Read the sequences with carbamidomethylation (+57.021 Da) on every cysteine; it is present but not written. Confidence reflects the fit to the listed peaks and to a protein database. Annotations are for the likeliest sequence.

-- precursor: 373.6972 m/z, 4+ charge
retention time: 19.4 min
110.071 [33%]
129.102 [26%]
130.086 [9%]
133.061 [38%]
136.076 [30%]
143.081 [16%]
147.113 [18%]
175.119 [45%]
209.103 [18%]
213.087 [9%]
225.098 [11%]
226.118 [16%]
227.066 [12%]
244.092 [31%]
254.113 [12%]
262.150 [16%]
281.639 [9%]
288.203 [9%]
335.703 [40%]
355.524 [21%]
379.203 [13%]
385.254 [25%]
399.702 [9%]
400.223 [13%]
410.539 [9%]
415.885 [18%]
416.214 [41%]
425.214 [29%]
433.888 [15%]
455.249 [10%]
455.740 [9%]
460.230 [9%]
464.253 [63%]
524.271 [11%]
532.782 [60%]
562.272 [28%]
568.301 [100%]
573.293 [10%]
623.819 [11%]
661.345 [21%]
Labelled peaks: y1+ +R 175.119 | y2+ +I 288.203 | y3+ +P 385.254 | y5++ +ER 335.703 | y6++ +E 400.223 | y7++ +Q 464.253 | y8++ +H 532.782 | y8+++ 355.524 | y9++ +A 568.301 | y9+++ 379.203 | y11+++ +DQ 460.230 | y7-H2O++ 455.249 | y7-NH3++ 455.740 | y8-NH3++ 524.271 | y10-NH3++ 623.819 | internal AH 209.103 | internal DQ 244.092 | imm H 110.071
Proposed peptides:
#1 IDQAHQEERPIR (0.99)
Modified residues: none | Chemical formula: C62H102N22O21 | Protein match: Eukaryotic translation initiation factor 3 subunit K (EIF3K, Q9UBQ5) | Precursor neutral mass: 1490.760 Da | Residues whose order the peaks leave open: D2-Q3, E8-R9

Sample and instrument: Organism: Homo sapiens. Experimental condition: clinical group: histologically normal; time: adult; material: platelets; extract: SDS-PAGE gel protein fractionation; method: gel fractionation, LTQ Orbitrap Elite; fraction: 22. Precursor fragmentation: HCD.